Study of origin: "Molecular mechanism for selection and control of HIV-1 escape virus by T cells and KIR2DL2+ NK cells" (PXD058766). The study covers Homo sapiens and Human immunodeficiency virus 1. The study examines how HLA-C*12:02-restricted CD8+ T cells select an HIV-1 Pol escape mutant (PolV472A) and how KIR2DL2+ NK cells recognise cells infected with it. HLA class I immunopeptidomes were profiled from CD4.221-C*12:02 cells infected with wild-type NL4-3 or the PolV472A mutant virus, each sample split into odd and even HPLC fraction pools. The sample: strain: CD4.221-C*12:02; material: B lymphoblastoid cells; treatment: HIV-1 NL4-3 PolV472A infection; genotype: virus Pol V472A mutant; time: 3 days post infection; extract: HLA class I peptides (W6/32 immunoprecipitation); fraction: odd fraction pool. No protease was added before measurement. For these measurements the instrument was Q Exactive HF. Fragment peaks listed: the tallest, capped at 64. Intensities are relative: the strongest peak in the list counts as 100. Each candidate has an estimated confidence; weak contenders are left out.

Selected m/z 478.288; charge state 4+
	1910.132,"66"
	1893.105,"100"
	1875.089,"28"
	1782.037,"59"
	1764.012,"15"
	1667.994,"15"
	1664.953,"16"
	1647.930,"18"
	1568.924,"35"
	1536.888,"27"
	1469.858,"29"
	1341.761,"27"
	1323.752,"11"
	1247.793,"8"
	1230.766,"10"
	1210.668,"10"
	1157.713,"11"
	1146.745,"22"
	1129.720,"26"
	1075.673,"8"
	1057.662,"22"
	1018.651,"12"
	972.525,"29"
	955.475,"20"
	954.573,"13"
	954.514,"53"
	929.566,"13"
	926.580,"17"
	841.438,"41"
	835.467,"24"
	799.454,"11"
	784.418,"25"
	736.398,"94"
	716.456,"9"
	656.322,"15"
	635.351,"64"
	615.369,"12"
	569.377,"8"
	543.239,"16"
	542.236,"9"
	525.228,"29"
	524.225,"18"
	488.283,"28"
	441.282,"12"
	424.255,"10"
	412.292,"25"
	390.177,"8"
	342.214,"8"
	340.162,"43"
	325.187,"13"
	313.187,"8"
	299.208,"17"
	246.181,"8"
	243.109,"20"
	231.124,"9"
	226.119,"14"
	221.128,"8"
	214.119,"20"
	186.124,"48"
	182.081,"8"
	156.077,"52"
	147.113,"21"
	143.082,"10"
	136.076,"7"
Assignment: KNVVKIQKHVTFNQVK
Match confidence: confident, 99%
Modified residues: none | Chemical formula: C87H148N26O22 | Calculated mass: 1909.1262 Da | Matched intensity: 58% | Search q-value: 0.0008 | Protein: Tryptophan--tRNA ligase, cytoplasmic (WARS1, P23381) | Residues: 249-264 | Organism: Homo sapiens
Peak assignments: 147.113 is y1, 186.124 is int. NV-CO, 214.119 is int. NV, 226.119 is b2-NH3, 243.109 is int. NQ, 246.181 is y2, 313.187 is int. NVV, 325.187 is b3-NH3, 342.214 is b3, 390.177 is int. FNQ, 424.255 is b4-NH3, 441.282 is b4, 488.283 is y4, 569.377 is b5, 635.351 is y5, 736.398 is y6, 835.467 is y7, 954.514 is y8-H2O, 972.525 is y8, 1057.662 is b9-H2O, 1075.673 is b9, 1157.713 is b10-NH3, 1210.668 is y10-H2O, 1323.752 is y11-H2O, 1341.761 is y11, 1469.858 is y12, 1536.888 is b13, 1568.924 is y13, 1647.930 is b14-NH3, 1664.953 is b14, 1667.994 is y14, 1764.012 is b15, 1782.037 is y15, 1910.132 is precursor